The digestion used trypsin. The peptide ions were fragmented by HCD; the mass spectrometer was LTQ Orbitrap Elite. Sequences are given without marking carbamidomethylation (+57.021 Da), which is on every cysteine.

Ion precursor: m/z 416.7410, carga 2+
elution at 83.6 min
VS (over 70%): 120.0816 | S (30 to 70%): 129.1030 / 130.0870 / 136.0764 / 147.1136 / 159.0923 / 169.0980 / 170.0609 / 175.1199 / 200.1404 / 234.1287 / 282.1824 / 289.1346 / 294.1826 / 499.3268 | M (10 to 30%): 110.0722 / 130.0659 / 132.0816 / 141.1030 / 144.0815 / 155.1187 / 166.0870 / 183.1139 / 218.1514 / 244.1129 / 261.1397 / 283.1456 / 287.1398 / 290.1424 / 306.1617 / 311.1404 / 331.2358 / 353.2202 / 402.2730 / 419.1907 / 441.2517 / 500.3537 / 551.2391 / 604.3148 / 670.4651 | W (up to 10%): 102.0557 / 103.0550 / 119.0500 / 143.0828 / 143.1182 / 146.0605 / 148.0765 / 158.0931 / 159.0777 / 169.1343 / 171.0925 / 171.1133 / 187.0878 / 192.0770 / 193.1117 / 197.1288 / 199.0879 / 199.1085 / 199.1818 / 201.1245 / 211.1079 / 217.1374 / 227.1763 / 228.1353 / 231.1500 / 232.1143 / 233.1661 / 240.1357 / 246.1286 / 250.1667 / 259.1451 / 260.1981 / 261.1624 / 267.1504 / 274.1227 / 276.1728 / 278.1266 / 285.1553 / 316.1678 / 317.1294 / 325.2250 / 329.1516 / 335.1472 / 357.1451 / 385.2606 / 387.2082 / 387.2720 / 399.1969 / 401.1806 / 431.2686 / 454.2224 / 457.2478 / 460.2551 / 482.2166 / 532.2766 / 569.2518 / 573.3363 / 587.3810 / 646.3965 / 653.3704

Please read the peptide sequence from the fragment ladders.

Precursor m/z 416.7410 at 2+ works out to 831.467 Da neutral mass.

y-ion ladder, read starting at the C-terminus, from H2O plus a proton (19.018):
y1 147.1136: +128.0958 = K
y2 218.1514: +71.0378 = A
y3 331.2358: +113.0844 = L/I
y4 402.2730: +71.0372 = A
y5 499.3268: +97.0538 = P
y6 646.3965: +147.0697 = F
Step from the last y ion to MH+: 186.08 = W

The peptide comes out as WFPALAK, calculated mass 831.464 Da. The masses do not tell L from I, so that choice is not read from the ladders.

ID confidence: 99%
Annotated peaks:
120.0816,imm F
129.1030,y1-H2O
130.0870,y1-NH3
147.1136,y1
159.0923,imm W
200.1404,y2-H2O
201.1245,y2-NH3
218.1514,y2
250.1667,y5++
282.1824,int PAL
306.1617,a2
316.1678,int FPA
331.2358,y3
353.2202,int PALA
402.2730,y4
499.3268,y5
646.3965,y6